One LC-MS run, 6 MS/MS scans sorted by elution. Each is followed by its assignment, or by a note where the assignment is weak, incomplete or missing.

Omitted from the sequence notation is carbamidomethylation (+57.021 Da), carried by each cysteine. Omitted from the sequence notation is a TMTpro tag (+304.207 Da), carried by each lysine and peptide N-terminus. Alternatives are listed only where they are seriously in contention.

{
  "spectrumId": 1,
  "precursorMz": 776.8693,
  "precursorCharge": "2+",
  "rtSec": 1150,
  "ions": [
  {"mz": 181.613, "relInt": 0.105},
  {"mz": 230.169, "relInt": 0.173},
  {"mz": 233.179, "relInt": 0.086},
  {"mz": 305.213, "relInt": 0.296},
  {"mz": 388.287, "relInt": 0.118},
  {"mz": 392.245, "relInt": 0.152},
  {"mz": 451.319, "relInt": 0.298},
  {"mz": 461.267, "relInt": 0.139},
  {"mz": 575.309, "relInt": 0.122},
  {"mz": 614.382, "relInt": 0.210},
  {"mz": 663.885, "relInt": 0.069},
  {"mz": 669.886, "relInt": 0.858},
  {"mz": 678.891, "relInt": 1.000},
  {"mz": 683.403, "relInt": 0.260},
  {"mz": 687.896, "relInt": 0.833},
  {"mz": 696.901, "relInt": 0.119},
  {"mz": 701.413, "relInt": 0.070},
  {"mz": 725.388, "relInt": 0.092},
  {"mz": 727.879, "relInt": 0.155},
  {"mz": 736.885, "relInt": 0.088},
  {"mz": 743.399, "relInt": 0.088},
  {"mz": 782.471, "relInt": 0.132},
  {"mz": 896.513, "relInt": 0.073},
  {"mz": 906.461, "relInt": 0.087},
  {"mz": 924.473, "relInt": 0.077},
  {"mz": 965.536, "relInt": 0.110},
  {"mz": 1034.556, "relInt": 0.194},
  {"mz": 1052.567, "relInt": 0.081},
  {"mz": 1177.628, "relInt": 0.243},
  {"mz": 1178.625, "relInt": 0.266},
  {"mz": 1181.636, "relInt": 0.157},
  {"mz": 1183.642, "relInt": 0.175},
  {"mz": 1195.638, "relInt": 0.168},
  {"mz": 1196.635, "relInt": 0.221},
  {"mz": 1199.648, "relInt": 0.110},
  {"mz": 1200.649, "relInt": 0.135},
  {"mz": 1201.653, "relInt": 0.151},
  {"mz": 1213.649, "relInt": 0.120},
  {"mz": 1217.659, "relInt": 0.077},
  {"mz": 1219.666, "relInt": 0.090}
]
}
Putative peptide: SS(ph)NVS(ph)YK
Assignment confidence: 98%
Error: +0.5 ppm | Share of listed intensity explained: 23% | Order not shown by the fragments: S2-S5
Annotated peaks:
305.213  intact tag
392.245  b(1)
451.319  y(1)
461.267  b(2)-H3PO4
575.309  b(3)-H3PO4
614.382  y(2)
683.403  y(3)-H3PO4
727.879  prec-H3PO4(2+)
782.471  y(4)-H3PO4
896.513  y(5)-H3PO4

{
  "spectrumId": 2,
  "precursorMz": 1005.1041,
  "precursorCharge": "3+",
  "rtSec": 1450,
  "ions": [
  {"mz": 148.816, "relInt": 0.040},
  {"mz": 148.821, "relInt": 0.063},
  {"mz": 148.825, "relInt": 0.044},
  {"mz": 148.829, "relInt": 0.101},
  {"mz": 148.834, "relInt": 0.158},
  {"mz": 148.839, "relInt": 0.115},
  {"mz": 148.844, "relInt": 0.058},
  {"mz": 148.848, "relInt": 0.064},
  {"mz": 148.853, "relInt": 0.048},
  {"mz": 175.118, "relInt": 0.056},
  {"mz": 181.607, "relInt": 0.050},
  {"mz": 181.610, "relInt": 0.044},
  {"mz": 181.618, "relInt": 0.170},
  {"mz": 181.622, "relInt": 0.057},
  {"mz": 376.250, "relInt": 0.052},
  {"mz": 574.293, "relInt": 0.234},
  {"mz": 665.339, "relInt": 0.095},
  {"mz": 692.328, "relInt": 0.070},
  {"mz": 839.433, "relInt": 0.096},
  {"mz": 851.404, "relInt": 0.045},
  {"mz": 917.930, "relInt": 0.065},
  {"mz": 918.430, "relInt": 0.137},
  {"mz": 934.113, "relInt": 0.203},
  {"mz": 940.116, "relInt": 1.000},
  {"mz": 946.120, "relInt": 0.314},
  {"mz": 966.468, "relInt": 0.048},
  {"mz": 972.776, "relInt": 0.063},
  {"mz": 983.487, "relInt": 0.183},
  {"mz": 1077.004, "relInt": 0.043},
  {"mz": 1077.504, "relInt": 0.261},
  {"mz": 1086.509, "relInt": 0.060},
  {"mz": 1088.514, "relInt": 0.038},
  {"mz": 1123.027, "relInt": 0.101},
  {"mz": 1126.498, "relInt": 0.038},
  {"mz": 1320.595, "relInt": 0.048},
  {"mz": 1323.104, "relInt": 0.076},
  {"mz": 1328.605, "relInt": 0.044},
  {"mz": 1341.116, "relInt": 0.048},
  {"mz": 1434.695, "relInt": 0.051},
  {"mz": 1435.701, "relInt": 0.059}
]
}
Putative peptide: ASSDGEGTMSRPAS(ph)VDGSPVS(ph)PSTNR
Assignment confidence: 65%
Next best: ASSDGEGT(ph)MSRPASVDGSPVS(ph)PSTNR (10%); ASSDGEGTMS(ph)RPASVDGSPVS(ph)PSTNR (5%); ASSDGEGTMSRPAS(ph)VDGS(ph)PVSPSTNR (5%)
These differ only in where the modification sits.
Annotated peaks (first sequence):
175.118  y(1)
376.250  b(1)
574.293  y(5)
665.339  b(4)
692.328  b(11)(2+)
839.433  y(8)-H3PO4
851.404  b(6)
917.930  b(16)-H3PO4(2+)
918.430  b(16)-H3PO4(2+) M+1
983.487  y(10)-H3PO4

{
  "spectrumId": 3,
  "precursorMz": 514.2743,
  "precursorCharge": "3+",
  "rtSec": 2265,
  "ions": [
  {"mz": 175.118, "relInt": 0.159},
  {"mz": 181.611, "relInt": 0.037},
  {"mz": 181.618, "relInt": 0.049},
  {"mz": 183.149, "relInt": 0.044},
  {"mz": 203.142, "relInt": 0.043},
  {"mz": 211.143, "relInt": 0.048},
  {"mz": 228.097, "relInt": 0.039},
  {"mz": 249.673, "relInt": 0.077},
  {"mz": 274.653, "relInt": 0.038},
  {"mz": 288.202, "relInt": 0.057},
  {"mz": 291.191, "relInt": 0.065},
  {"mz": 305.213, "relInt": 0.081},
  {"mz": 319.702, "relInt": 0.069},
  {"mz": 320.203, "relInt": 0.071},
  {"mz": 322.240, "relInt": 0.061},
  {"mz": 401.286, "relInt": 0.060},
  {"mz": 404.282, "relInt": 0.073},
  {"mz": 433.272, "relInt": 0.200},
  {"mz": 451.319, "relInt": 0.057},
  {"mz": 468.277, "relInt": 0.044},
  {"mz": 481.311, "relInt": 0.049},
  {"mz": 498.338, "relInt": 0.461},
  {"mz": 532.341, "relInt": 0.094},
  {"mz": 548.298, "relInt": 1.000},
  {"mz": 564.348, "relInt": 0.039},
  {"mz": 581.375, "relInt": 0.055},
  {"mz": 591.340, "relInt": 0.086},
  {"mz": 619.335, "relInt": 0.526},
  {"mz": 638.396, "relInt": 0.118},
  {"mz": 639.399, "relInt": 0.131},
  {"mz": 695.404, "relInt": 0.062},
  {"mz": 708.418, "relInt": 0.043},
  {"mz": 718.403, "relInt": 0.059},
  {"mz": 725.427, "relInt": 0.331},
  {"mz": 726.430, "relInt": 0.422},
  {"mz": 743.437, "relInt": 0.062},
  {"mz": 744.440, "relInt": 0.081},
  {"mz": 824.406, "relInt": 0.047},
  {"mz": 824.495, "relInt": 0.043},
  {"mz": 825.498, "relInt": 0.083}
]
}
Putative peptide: QDAVSGT(ph)PLLR
Assignment confidence: 98%
Error: +1.8 ppm | Share of listed intensity explained: 69% | Order not shown by the fragments: S5-T7
Annotated peaks:
175.118  y(1)
183.149  internal-PL-CO
211.143  internal-PL
249.673  y(4)(2+)
288.202  y(2)
291.191  y(5)-H3PO4(2+)
305.213  intact tag
319.702  y(6)-H3PO4(2+)
401.286  y(3)
433.272  b(1)
481.311  y(4)-NH3
498.338  y(4)
548.298  b(2)
581.375  y(5)-H3PO4
591.340  a(3)
619.335  b(3)
638.396  y(6)-H3PO4
718.403  b(4)
725.427  y(7)-H3PO4
824.495  y(8)-H3PO4

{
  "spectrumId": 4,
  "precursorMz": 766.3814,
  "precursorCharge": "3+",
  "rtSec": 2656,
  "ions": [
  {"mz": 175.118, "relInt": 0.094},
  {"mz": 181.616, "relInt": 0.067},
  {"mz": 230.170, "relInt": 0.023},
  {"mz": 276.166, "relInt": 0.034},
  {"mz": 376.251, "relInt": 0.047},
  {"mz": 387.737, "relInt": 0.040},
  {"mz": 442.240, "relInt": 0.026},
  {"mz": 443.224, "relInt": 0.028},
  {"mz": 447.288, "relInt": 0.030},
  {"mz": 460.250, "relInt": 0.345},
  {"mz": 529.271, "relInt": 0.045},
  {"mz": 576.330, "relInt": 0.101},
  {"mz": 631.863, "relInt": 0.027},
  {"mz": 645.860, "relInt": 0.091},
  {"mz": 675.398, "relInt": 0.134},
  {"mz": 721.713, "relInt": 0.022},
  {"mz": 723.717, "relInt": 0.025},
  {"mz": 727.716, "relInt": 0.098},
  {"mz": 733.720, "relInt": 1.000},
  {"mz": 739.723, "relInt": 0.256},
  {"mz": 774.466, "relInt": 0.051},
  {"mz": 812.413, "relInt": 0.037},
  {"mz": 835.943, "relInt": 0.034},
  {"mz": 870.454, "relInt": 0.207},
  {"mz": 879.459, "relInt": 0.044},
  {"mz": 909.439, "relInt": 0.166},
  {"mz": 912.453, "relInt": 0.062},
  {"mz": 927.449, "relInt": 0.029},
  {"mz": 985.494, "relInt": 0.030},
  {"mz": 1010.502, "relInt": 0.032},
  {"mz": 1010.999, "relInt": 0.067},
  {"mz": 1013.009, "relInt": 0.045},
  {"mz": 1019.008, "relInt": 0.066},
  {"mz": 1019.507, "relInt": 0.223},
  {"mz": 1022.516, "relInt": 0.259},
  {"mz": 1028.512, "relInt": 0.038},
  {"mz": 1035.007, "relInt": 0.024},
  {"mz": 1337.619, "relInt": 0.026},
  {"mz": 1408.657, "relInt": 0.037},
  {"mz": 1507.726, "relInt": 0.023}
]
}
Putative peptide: AAEVVASAMRPGPES(ph)PSTR
Assignment confidence: 99%
Error: +0.7 ppm | Share of listed intensity explained: 63% | Order not shown by the fragments: A6-R10, P11-E14, P16-S17
Annotated peaks:
175.118  y(1)
276.166  y(2)
376.251  b(1)
442.240  y(4)-H2O
443.224  y(4)-NH3
447.288  b(2)
460.250  y(4)
529.271  y(5)-H3PO4
576.330  b(3)
645.860  b(10)(2+)
675.398  b(4)
733.720  prec-H3PO4(3+)
774.466  b(5)
812.413  y(16)-H3PO4(2+)
835.943  b(14)(2+)
870.454  b(15)-H3PO4(2+)
909.439  y(9)-H3PO4
912.453  y(18)-H3PO4(2+)

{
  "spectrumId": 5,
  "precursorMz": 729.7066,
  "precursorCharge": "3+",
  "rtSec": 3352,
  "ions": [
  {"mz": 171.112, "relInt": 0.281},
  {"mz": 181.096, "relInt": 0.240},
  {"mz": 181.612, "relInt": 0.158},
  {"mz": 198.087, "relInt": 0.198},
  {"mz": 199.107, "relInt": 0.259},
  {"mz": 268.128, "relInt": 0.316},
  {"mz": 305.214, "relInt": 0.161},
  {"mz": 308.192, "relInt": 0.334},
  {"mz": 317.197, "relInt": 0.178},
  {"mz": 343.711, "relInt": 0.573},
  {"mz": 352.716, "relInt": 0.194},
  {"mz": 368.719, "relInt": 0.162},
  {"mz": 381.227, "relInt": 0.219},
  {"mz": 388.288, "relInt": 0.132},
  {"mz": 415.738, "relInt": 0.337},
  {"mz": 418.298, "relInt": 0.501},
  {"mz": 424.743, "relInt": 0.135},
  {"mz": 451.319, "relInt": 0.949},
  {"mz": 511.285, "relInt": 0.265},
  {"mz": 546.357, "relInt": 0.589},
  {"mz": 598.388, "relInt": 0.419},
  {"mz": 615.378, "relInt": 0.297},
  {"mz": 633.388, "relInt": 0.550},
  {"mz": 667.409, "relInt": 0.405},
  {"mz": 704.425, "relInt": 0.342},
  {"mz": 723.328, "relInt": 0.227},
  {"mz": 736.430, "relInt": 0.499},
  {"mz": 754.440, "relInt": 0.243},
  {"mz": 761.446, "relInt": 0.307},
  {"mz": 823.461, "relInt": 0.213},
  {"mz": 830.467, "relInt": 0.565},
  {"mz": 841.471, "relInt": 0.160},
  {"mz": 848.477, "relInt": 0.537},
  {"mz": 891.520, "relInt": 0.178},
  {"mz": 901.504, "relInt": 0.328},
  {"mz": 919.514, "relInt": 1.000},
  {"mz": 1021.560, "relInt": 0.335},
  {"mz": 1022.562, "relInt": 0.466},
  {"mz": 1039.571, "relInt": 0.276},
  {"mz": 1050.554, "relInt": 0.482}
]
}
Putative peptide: LQSAGSAMPTSSS(ph)FK
Assignment confidence: 90%
Next best: LQSAGSAMPTSS(ph)SFK (5%)
These differ only in where the modification sits.
Error: +1.8 ppm | Share of listed intensity explained: 68% | Order not shown by the fragments: P9-S13
Annotated peaks (first sequence):
171.112  internal-PT-CO
181.096  internal-PT-H2O
199.107  internal-PT
305.214  intact tag
418.298  b(1)
451.319  y(1)
546.357  b(2)
598.388  y(2)
615.378  b(3)-H2O
633.388  b(3)
667.409  y(3)-H3PO4
704.425  b(4)
754.440  y(4)-H3PO4
761.446  b(5)
830.467  b(6)-H2O
841.471  y(5)-H3PO4
848.477  b(6)
891.520  a(7)
901.504  b(7)-H2O
919.514  b(7)
1022.562  a(8)
1039.571  y(7)-H3PO4
1050.554  b(8)

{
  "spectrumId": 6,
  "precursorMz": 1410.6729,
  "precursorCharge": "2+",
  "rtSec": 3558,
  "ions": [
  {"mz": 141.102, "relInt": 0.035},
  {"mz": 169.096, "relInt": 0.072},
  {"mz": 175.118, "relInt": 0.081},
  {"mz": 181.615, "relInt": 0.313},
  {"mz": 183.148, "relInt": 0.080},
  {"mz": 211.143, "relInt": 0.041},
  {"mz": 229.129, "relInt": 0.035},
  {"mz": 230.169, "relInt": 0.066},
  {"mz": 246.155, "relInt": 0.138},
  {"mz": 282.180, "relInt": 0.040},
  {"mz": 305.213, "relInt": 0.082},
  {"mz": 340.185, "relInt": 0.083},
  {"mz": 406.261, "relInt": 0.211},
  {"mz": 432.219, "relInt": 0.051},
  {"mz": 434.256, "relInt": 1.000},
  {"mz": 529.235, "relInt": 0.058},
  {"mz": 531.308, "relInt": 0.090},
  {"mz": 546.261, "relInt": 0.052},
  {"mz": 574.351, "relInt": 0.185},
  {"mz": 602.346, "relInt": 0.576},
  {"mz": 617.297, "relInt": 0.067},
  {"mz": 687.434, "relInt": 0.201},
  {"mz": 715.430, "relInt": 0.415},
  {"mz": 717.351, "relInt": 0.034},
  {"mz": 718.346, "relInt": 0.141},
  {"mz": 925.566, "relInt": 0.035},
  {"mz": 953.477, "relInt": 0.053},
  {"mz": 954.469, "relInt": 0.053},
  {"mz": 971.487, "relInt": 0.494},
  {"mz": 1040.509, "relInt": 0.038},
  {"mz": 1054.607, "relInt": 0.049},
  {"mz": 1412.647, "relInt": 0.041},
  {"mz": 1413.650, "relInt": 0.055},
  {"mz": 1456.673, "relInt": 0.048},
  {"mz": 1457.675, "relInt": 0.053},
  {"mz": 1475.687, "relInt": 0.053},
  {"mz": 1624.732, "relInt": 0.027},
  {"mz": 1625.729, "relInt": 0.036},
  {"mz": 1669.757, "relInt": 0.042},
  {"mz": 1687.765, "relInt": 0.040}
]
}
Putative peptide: EPALPLEPDSGGNTS(ph)PGVTANGEAR
Assignment confidence: 90%
Next best: EPALPLEPDS(ph)GGNTSPGVTANGEAR (5%)
These differ only in where the modification sits.
Error: +0.5 ppm | Share of listed intensity explained: 87% | Order not shown by the fragments: P5-L6, P8-S15, P16-V18, G22-E23
Annotated peaks (first sequence):
141.102  internal-PA-CO
169.096  internal-PA
175.118  y(1)
183.148  internal-LP-CO
211.143  internal-LP
229.129  y(2)-NH3
246.155  y(2)
282.180  internal-PAL
305.213  intact tag
340.185  internal-PLE
406.261  a(1)
432.219  y(4)
434.256  b(1)
529.235  y(5)-NH3
531.308  b(2)
546.261  y(5)
574.351  a(3)
602.346  b(3)
617.297  y(6)
687.434  a(4)
715.430  b(4)
718.346  y(7)
925.566  b(6)
953.477  y(10)-H2O
954.469  y(10)-NH3
971.487  y(10)
1040.509  y(11)-H3PO4
1054.607  b(7)
1456.673  y(16)-H3PO4
1457.675  y(16)-H3PO4 M+1

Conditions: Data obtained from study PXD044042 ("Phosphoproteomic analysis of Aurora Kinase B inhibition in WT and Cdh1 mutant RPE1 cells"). The sample originates from Homo sapiens. The sample: strain: RPE1; material: cells; tmt mix: wild type and Cdh1 mutant, barasertib and untreated. Digestion: trypsin. MS/MS on Orbitrap Eclipse, fragmentation by HCD.